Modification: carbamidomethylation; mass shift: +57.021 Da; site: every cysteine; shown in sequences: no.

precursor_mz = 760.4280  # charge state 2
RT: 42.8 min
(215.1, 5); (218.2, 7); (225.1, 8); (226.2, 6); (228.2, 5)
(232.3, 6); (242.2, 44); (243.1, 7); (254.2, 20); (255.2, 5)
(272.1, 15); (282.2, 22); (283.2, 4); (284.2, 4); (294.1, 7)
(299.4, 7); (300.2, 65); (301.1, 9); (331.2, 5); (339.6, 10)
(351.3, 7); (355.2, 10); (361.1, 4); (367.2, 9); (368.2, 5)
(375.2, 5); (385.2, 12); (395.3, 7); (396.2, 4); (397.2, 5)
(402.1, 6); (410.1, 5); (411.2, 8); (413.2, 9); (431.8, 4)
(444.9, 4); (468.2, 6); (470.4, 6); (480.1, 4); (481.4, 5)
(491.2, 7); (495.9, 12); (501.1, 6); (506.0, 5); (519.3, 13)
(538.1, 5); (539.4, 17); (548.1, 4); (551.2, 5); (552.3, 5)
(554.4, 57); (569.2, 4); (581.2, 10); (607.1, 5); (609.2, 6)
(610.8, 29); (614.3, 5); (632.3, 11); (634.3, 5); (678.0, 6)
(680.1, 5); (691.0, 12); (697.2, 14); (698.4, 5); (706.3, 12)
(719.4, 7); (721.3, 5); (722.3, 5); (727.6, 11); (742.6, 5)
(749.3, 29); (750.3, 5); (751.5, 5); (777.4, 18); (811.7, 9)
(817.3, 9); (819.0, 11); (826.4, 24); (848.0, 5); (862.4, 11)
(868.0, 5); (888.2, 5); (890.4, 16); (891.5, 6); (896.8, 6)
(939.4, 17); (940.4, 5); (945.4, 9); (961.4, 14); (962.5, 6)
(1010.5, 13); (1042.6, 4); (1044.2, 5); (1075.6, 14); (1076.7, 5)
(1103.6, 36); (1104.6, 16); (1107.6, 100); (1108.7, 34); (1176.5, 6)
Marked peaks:
ion	m/z
y11	1107.6
b3	300.2
y11++	554.4
y11 iso1	1108.7
y12++	610.8
y8	826.4
b3-H2O	282.2
y5	539.4
y9	939.4
a3	272.1
y7	697.2
y10	1010.5
a4 or y4-NH3	385.2
b6	581.2
b4	413.2
b4-H2O	395.3
y2	218.2
y4	402.1
y9 iso1	940.4
y3	331.2
y7 iso1	698.4
Putative peptide: EGILPAIESAHALAK
Confidence: 0.99
Also possible: none in contention
Chemical formula: C68H114N18O21; Theoretical neutral mass: 1518.8406 Da; Error: +0.6 ppm; Intensity explained: 42%; Cleavages seen: 10 of 14; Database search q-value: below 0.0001; From protein: Tryptophan synthase beta chain (trpB, P07600); Organism: Bacillus subtilis; Order taken from the database: E1-I3, S9-A10, A14-K15

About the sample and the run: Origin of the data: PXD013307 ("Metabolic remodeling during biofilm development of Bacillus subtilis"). Source organism: Bacillus subtilis subsp. subtilis NCIB 3610 = ATCC 6051 = DSM 10. Cell pellets lysed in 6 M guanidine HCl with heating, methanol precipitation, reduction/alkylation (TCEP/CAA) in urea, overnight trypsin digestion, Strata-X desalting; peptides analysed by nanoLC-MS/MS on Orbitrap instruments. Conditions of this sample: strain: NCIB 3610; material: pellicle biofilm cells; time: 28 h. The proteins underwent trypsin digestion. Dissociation method: HCD. Fragment masses are of low resolution, good to about 0.5 m/z.